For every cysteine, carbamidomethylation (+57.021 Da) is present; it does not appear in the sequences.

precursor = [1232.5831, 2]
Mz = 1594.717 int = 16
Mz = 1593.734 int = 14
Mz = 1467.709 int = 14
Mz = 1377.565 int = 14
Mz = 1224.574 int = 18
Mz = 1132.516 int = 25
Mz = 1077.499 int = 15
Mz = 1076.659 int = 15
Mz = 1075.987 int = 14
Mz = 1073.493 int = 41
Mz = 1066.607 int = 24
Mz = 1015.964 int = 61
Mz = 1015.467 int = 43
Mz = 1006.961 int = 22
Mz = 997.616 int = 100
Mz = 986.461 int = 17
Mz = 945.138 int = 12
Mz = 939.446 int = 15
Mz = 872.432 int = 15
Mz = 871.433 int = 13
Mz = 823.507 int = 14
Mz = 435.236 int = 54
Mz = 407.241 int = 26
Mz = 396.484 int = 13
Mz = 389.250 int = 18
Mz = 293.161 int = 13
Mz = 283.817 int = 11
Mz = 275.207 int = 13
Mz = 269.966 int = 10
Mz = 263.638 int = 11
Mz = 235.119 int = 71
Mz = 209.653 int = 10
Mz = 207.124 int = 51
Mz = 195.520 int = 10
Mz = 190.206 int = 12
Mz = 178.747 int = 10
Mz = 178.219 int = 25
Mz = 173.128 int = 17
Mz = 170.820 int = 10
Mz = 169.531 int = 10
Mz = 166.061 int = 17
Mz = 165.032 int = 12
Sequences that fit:
#1 SLPHPAYSSNTHVSDMSTYNKK (90%)
Mods: none; Monoisotopic mass: 2463.1489 Da; Error: +1.1 ppm; Matched intensity: 40%; Bond coverage: 7 of 21; Protein: Hypothetical lipoprotein (Fjoh_1698, A5FJ83); Organism: Flavobacterium johnsoniae; Precursor neutral mass: 2463.152 Da
Fragment ions: 275.207 y2 | 389.250 y3 | 871.433 y7 | 986.461 y8 | 1073.493 y9 | 1015.467 y18++ | 1132.516 y20++ | 435.236 b4 | 1593.734 b15 | 1594.717 y14-NH3 | 1006.961 y18-NH3++ | 173.128 a2 | 407.241 a4 | 1015.964 y18++ iso1

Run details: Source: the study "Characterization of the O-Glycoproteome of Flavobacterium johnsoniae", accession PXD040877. Derived from Flavobacterium johnsoniae UW101. Sample conditions: strain: UW101; extract: SDS-PAGE gel bands, trypsin digest. Enzyme: trypsin. Analysis was carried out on Orbitrap Fusion Lumos.